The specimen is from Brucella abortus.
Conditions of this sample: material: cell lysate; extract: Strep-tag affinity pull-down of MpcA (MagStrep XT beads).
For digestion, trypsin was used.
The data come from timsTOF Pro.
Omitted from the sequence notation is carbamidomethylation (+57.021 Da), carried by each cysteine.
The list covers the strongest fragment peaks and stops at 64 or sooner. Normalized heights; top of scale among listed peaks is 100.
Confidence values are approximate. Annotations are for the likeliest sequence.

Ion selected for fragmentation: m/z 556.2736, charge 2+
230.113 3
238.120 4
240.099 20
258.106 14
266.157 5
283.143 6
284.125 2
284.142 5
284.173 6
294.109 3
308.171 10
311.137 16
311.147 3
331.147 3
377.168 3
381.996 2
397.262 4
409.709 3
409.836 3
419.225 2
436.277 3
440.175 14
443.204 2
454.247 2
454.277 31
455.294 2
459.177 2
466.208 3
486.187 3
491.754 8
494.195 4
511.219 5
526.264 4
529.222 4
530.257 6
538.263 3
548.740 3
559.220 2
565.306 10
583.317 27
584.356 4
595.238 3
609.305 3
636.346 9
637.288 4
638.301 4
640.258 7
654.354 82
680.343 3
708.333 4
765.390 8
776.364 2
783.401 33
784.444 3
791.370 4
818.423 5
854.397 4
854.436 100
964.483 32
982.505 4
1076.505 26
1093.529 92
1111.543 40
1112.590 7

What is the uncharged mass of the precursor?
1110.533 Da [(m/z − 1.00728) × 2].

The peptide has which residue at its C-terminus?
Lysine, written K.

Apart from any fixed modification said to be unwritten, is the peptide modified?
No.

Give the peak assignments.
ion	m/z
y2	284.17
y3	397.26
y4	454.28
y5	583.32
y6	654.35
y7	783.40
y8	854.44
y9	982.51
y9^2	491.75
b2	258.11
b5	529.22
y5-H2O	565.31
y6-H2O	636.35
y7-H2O	765.39
y9-H2O	964.48
b2-H2O	240.10
b3-H2O	311.14
b4-H2O	440.18
b5-H2O	511.22
b6-H2O	640.26
a2	230.11
precursor	1111.54
int(GLH)	308.17

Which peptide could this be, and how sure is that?
#1 EQAEAEGLHK | 0.99